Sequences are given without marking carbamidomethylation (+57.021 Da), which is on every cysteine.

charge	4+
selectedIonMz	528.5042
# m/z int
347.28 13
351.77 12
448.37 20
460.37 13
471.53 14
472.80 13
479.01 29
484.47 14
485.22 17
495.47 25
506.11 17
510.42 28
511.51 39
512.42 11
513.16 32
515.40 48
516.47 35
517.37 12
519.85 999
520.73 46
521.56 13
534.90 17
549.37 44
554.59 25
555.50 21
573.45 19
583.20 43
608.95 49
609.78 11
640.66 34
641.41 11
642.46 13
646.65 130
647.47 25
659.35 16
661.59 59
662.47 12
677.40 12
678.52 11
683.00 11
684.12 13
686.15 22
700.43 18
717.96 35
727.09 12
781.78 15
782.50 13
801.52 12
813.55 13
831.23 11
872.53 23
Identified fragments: 448.37 (y(4)) | 549.37 (y(5)) | 646.65 (b(18) 3+) | 661.59 (b(12) 2+) | 717.96 (b(13) 2+)
Best hit: DGSDKNIGDKQYLQTTGDR (90%)
Formula: C86H139N27O35
Intensity explained: 13%
Measured neutral mass: 2109.988 Da
Order taken from the database: D1-Y12, T16-D18

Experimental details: Species sampled: Magallana gigas. Sample conditions: material: gill mitochondria; extract: phosphoprotein-enriched mitochondrial proteins. The proteins underwent trypsin digestion. The fragment scans are low resolution (about ±0.5 m/z).